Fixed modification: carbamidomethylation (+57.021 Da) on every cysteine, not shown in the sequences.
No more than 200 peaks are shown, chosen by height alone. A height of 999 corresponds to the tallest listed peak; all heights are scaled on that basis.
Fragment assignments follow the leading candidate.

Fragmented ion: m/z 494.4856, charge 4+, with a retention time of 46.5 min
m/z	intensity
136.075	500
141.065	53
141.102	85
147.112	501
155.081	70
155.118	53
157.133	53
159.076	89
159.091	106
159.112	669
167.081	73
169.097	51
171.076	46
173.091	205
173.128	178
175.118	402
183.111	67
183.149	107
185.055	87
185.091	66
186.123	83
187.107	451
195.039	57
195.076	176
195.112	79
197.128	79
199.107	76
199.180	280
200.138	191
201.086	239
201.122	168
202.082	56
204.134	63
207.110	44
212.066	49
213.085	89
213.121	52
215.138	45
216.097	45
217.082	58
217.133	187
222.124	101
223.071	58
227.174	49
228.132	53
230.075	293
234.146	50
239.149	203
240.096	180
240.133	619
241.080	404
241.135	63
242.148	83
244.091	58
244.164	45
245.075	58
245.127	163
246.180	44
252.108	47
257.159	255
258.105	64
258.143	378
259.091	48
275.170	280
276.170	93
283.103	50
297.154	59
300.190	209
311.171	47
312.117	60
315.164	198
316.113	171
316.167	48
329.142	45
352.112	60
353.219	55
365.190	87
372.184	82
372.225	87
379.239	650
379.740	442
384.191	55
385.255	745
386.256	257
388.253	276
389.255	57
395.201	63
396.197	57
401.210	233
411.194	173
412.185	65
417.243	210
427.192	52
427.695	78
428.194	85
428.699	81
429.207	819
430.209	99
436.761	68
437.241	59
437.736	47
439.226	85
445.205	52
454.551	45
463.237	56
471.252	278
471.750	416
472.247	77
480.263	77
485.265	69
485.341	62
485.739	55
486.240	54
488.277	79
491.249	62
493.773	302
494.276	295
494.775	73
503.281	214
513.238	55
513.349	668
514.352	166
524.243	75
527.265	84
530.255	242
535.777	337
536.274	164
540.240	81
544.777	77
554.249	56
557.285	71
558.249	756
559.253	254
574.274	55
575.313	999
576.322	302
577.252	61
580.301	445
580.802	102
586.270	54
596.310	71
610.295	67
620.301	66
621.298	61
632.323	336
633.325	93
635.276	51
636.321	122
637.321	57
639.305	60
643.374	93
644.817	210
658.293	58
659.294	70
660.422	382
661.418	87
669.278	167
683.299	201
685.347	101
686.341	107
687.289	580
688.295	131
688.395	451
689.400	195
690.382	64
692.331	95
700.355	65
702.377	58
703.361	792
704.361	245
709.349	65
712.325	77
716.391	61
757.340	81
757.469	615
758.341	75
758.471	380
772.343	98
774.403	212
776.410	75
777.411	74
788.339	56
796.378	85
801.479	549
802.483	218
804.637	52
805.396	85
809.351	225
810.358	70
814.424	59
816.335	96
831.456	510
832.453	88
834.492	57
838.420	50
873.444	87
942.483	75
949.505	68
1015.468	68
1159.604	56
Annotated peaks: [(147.112, "y_1 +K"), (275.170, "y_2 +Q"), (388.253, "y_3 +L"), (503.281, "y_4 +D"), (632.323, "y_5 +E"), (703.361, "y_6 +A"), (831.456, "y_7 +K"), (480.263, "y_8²⁺ +Q"), (544.777, "y_9²⁺ +E"), (1159.604, "y_10 +A"), (580.301, "y_10²⁺"), (644.817, "y_11²⁺ +E"), (709.349, "y_12²⁺ +E"), (554.249, "y_15³⁺ +GGE"), (200.138, "b_2 +KA"), (315.164, "b_3 +D"), (372.184, "b_4 +G"), (429.207, "b_5 +G"), (558.249, "b_6 +E"), (687.289, "b_7 +E"), (816.335, "b_8 +E"), (257.159, "y_2-H2O"), (258.143, "y_2-NH3"), (485.265, "y_4-H2O"), (685.347, "y_6-H2O"), (686.341, "y_6-NH3"), (814.424, "y_7-NH3"), (942.483, "y_8-NH3"), (471.252, "y_8-H2O²⁺"), (471.750, "y_8-NH3²⁺"), (535.777, "y_9-H2O²⁺"), (183.111, "b_2-NH3"), (297.154, "b_3-H2O"), (411.194, "b_5-H2O"), (412.185, "b_5-NH3"), (540.240, "b_6-H2O"), (669.278, "b_7-H2O"), (401.210, "a_5"), (530.255, "a_6"), (659.294, "a_7"), (788.339, "a_8"), (230.075, "int. DGG"), (244.091, "int. ADG"), (316.113, "int. GEE"), (329.142, "int. AEQ"), (316.167, "b_3 isotope"), (389.255, "y_3 isotope"), (430.209, "b_5 isotope"), (472.247, "y_8-NH3²⁺ isotope"), (536.274, "y_9-H2O²⁺ isotope"), (559.253, "b_6 isotope"), (580.802, "y_10²⁺ isotope"), (633.325, "y_5 isotope"), (688.295, "b_7 isotope"), (704.361, "y_6 isotope"), (832.453, "y_7 isotope")]
First choice: KADGGEEEAEQKAEDLQK [99%]
Molecular formula: C80H131N23O35
Calculated mass: 1973.9178 Da
Precursor mass error: -2.3 ppm
Intensity explained: 36%
Cleavages seen: 16 of 17
Precursor neutral mass: 1973.913 Da

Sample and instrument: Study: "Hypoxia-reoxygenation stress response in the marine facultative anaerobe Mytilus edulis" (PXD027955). Organism: Mytilus edulis. Proteins were subjected to digestion with trypsin. The spectra were recorded on Q Exactive.